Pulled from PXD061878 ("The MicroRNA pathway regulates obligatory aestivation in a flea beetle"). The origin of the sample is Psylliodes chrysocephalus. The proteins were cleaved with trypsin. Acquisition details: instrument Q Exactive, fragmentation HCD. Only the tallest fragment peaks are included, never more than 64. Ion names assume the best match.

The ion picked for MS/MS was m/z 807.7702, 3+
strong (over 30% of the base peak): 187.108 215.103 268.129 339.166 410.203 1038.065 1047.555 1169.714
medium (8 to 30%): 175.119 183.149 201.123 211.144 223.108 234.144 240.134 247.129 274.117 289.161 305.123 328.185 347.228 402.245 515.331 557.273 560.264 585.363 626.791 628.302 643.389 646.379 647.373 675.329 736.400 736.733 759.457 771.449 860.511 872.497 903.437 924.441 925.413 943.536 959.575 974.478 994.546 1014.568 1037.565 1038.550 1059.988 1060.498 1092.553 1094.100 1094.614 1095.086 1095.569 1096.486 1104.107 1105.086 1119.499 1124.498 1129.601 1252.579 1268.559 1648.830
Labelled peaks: int. PL-CO 183.149, a(2) 187.108, int. LS 201.123, int. PL 211.144, b(2) 215.103, y(2) 234.144, b(3) 328.185, y(3) 347.228, y(11)++ 585.363, b(11)++ 626.791, y(6) 646.379, b(12)++ 675.329, y(20)+++ 736.400, y(20)+++ iso1 736.733, y(7) 759.457, y(8) 860.511, y(9) 959.575, y(19)-H2O++ 1038.550, y(19)++ 1047.555, y(20)-H2O++ 1095.086, y(20)-NH3++ 1095.569, y(20)++ 1104.107, b(10) 1124.498, b(21)-NH3++ 1129.601, y(11) 1169.714, b(11) 1252.579
What it could be:
- DVLSDAQEMLKPLVTIGLEISK with a sodium ion in place of a proton (+21.982 Da); the site is not settled - 0.90
Source protein: phosphoglucomutase (alpha-D-glucose-1,6-bisphosphate-dependent) (PSYICH_LOCUS15297, A0A9P0GIZ6) | Organism: Psylliodes chrysocephalus | Observed mass: 2420.289 Da